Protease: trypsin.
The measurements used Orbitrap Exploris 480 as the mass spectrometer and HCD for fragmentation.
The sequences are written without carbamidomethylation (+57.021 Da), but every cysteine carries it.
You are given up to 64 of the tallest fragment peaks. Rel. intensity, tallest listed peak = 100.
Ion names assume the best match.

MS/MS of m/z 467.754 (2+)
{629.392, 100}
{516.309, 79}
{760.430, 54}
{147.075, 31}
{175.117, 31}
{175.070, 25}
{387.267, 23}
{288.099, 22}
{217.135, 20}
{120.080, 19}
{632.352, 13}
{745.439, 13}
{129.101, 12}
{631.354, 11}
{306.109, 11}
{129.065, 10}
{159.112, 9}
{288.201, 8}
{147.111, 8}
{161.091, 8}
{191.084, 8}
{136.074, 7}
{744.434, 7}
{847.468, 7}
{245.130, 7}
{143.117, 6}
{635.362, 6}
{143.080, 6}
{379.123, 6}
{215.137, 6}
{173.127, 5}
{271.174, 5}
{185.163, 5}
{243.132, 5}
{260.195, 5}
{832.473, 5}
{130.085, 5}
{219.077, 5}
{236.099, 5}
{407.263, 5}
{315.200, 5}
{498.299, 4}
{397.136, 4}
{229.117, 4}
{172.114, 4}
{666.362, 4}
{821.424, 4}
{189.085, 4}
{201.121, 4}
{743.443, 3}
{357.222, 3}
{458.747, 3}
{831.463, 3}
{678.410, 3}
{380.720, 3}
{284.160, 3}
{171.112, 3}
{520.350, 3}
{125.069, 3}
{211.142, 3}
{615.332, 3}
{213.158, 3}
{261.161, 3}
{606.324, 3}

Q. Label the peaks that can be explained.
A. y1+ at 175.12 | y2+ at 288.20 | y3+ at 387.27 | y4+ at 516.31 | y5+ at 629.39 | y5++ at 315.20 | y6+ at 760.43 | y6++ at 380.72 | y7+ at 847.47 | b2+ at 175.07 | b3+ at 306.11 | y2-NH3+ at 271.17 | y4-H2O+ at 498.30 | b3-H2O+ at 288.10 | a2+ at 147.08 | p-H2O++ at 458.75 | int(VL-CO) at 185.16 | int(SM-CO) at 191.08 | int(EV-CO) at 201.12 | int(VL) at 213.16 | int(LE-CO) at 215.14 | int(ML-CO) at 217.14 | int(SM) at 219.08 | int(EV) at 229.12 | int(LE) at 243.13 | int(ML) at 245.13

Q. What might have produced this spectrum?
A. SSMLEVLR (0.99)

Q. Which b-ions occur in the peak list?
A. b2 and b3.